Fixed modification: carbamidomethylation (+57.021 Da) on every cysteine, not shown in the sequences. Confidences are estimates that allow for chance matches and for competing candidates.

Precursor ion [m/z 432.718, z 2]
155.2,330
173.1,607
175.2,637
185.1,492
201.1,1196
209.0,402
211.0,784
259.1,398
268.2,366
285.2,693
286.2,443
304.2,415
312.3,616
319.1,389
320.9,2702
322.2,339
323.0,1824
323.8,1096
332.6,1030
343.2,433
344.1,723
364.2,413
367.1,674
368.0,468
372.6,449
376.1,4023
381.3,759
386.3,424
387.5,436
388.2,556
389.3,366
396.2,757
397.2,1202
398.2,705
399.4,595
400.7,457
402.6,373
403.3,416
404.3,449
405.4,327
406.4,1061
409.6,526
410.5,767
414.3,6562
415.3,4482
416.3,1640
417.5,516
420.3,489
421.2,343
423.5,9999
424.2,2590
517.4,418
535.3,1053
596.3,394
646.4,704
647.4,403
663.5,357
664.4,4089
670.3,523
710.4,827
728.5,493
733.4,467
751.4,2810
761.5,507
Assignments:
y1 155.2
y3 406.4
y4 535.3
y5 664.4
y6 751.4
y6 2+ 376.1
b2 201.1
b6 710.4
y4-H2O 517.4
y5-H2O 646.4
b3-H2O 312.3
precursor-H2O 2+ 423.5
ID: LSEENHK(+8) (0.98)
Formula: C29[13C]6H57N9[15N]2O14 | Intensity explained: 38% | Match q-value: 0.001 | Protein match: Cell cycle protein GpsB (gpsB, A6QGZ6) | Residues: 55-61 | Taxon: Staphylococcus aureus | Stretches of unproven order: N5-H6

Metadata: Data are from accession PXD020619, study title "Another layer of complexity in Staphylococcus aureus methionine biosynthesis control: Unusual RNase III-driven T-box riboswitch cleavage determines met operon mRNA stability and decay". The sample was prepared from Staphylococcus aureus subsp. aureus str. Newman. Proteins were proteolysed with trypsin. Fragmentation was carried out by CID. Fragment masses are of low resolution, good to about 0.5 m/z.